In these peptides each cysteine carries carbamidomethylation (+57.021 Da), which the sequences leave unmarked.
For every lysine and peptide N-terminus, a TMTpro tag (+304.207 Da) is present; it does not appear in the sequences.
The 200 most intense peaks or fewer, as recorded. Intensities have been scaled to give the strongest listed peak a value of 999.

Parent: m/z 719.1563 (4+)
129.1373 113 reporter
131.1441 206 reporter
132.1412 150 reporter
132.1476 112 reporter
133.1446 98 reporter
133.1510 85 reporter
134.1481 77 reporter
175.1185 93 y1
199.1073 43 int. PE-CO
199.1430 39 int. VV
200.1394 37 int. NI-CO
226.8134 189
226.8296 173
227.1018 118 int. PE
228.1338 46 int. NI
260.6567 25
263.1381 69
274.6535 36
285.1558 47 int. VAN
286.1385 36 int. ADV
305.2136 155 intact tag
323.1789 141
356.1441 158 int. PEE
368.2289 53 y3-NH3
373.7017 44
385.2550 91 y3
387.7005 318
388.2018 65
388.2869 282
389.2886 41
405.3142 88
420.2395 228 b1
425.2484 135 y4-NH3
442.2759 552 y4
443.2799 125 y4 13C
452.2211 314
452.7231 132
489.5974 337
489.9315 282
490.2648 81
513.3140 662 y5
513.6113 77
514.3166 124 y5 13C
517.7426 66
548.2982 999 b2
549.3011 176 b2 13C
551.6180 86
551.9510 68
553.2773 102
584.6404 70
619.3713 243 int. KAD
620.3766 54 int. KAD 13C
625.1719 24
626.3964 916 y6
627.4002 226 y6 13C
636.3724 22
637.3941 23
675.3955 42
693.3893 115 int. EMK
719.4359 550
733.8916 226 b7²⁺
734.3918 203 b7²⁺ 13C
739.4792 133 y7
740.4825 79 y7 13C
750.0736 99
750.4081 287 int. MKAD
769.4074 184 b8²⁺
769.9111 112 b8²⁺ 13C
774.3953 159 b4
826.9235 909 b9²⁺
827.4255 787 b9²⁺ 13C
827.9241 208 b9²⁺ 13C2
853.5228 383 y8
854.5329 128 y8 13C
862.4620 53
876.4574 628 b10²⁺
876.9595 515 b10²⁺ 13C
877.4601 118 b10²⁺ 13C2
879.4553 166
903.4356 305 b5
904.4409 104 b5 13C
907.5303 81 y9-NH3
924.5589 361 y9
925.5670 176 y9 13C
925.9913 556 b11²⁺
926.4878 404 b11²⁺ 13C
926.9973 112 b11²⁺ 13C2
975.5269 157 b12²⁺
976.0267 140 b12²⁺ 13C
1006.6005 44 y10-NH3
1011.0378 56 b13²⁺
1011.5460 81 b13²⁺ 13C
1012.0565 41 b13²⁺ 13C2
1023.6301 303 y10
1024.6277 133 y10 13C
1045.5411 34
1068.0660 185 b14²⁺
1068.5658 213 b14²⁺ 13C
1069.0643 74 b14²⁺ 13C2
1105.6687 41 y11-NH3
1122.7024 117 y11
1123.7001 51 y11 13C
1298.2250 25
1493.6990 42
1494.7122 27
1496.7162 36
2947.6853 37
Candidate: DQPEEMKADVVVANILAGPLR (prob. 0.99)
Precursor mass error: -0.6 ppm | Intensity explained: 78% | Cleavages seen: 17 of 20 | Order not fixed by the main ion series: P3-E4, M6-K7, P19-L20

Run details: Digestion protease: trypsin. MS/MS acquired on Orbitrap Fusion Lumos.